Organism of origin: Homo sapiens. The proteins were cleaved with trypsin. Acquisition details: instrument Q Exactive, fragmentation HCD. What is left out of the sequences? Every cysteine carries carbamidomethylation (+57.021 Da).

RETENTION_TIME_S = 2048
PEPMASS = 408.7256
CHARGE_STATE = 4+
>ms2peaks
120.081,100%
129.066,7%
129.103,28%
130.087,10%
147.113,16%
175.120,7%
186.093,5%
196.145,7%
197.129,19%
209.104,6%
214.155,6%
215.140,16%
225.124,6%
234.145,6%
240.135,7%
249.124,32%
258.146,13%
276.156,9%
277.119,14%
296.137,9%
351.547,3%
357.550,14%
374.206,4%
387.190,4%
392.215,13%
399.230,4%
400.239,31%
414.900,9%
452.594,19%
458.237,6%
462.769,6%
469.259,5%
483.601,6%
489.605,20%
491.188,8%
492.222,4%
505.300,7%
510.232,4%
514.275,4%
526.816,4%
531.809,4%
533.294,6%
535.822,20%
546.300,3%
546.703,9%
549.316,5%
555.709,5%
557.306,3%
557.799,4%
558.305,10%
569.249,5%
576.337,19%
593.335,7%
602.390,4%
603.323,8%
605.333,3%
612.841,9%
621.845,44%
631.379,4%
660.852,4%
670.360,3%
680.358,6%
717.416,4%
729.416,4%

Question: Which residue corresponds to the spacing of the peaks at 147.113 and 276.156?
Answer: The two peaks differ by 129.043; this matches glutamate (E), residue mass 129.043.

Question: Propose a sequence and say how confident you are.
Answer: FELGDGRKPVKEEK [0.99]

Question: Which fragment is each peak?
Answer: 147.113 (y1), 276.156 (y2), 533.294 (y4), 729.416 (y6), 535.822 (y9(2+)), 357.550 (y9(3+)), 593.335 (y10(2+)), 621.845 (y11(2+)), 414.900 (y11(3+)), 452.594 (y12(3+)), 277.119 (b2), 129.103 (y1-H2O), 130.087 (y1-NH3), 258.146 (y2-H2O), 387.190 (y3-H2O), 526.816 (y9-H2O(2+)), 612.841 (y11-H2O(2+)), 670.360 (b12-NH3(2+)), 249.124 (a2), 197.129 (internal PV), 120.081 (immonium F)

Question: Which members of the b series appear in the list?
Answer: b2.

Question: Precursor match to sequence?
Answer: The calculated value is m/z 408.7242, and the resulting error is +3.3 ppm.